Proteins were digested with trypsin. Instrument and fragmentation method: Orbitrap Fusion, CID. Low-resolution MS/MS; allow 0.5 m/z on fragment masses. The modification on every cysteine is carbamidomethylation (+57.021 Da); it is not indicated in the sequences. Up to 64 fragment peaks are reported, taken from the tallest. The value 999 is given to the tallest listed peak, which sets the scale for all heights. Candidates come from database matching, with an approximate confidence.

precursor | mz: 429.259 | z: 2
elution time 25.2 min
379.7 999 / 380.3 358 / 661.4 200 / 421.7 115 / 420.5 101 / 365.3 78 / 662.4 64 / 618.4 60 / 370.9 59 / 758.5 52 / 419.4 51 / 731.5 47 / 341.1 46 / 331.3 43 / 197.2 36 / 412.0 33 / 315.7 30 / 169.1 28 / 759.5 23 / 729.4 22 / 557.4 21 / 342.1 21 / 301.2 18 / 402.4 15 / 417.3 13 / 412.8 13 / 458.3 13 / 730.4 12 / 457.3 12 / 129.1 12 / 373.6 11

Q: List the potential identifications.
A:
1. VPGFRPGK - 0.98

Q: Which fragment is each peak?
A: y7++ = 379.7, y6 = 661.4, p-H2O++ = 420.5, y6 iso1 = 662.4, y7 = 758.5, y6++ = 331.3, b2 = 197.2, a2 = 169.1, y7 iso1 = 759.5, b5 = 557.4, y3 = 301.2, y1-H2O = 129.1

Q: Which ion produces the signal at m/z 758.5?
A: m/z 758.5, ion y7, the last 7 residues (PGFRPGK), charge 1+.

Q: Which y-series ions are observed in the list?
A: y3, y6 and y7.

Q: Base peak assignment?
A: m/z 379.7 is y7++: the last 7 residues (PGFRPGK), charge 2+.

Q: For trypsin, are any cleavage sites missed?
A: Missed sites: 0.